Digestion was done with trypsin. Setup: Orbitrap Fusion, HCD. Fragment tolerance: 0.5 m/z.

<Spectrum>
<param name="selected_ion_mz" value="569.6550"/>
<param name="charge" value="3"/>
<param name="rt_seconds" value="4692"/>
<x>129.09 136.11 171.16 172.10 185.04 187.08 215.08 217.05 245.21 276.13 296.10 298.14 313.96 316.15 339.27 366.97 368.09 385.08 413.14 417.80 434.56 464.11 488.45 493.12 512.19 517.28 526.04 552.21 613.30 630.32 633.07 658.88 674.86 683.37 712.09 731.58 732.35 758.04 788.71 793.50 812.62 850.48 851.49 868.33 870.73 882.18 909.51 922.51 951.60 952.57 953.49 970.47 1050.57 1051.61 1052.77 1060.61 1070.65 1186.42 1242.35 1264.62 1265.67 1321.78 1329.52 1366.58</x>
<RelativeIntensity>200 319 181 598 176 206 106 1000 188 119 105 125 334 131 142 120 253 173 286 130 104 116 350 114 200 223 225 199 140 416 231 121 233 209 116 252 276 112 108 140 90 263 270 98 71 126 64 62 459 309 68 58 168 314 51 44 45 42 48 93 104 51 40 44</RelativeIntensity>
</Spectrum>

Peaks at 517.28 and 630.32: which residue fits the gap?
Observed 113.04, residue mass 113.08, matched to leucine or isoleucine (L/I).

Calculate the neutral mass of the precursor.
1705.943 Da, where the mass equals 3 times (m/z − 1.00728).

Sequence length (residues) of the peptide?
15 residues in total.

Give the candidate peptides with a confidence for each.
1. MLPTDVVTGYLTLRK (confidence 99%)

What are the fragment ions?
517.28 y4; 630.32 y5 +L; 793.50 y6 +Y; 850.48 y7 +G; 951.60 y8 +T; 1050.57 y9 +V; 1264.62 y11 +DV; 633.07 y11^2; 683.37 y12^2 +T; 732.35 y13^2 +P; 488.45 y13^3; 788.71 y14^2 +L; 245.21 b2 +ML; 129.09 y1-H2O; 613.30 y5-NH3; 217.05 a2; 313.96 a3; 526.04 y9^2 or y14^3; 136.11 imm Y; 952.57 y8+i

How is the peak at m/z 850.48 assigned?
The peak at m/z 850.48 comes from y7, that is, the last 7 residues (GYLTLRK), charge 1+.

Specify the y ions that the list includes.
y4, y5, y6, y7, y8, y9, y11, y12, y13 and y14.